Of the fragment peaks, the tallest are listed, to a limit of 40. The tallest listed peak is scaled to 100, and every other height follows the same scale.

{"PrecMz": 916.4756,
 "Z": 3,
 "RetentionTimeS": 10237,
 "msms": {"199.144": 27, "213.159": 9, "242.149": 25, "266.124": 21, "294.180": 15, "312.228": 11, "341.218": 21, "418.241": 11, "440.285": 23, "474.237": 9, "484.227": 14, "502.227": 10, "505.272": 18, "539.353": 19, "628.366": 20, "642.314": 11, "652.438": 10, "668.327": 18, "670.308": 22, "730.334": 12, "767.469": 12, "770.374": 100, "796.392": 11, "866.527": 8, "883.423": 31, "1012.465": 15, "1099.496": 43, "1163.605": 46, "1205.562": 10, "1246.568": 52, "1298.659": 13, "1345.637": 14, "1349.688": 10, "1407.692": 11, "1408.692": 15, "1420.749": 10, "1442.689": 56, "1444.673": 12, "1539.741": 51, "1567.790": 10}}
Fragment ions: 418.241 = y4 | 505.272 = y5 | 796.392 = y7 | 883.423 = y8 | 1012.465 = y9 | 1099.496 = y10 | 1246.568 = y11 | 1345.637 = y12 | 1442.689 = y13 | 1539.741 = y14 | 770.374 = y14 2+ | 199.144 = b2 | 312.228 = b3 | 440.285 = b4 | 539.353 = b5 | 652.438 = b6 | 767.469 = b7 | 866.527 = b8 | 213.159 = int VL | 242.149 = int LQ | 294.180 = int PPV | 341.218 = int VLQ
Peptide call: VVLQVIDVNNNPPVFSESQYSGSVR
Probability correct: 0.99
Runners-up: none
Monoisotopic mass: 2746.3926 Da
Matched intensity: 68%
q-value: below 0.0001
Protein: Cadherin-17 precursor (cdh17, A0AB13A8W0)
Order not fixed by the main ion series: Q19-Y20, G22-R25

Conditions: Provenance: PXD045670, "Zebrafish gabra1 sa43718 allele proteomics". Derived from Danio rerio. Proteomics of whole brain homogenates from zebrafish larvae carrying the gabra1 sa43718 nonsense allele compared with wildtype siblings. Pools of nine brains per genotype with two biological replicates were analysed to find proteins with abnormal expression after loss of gabra1 function. Conditions of this sample: material: whole brain homogenate. Protease: trypsin. Run on Q Exactive.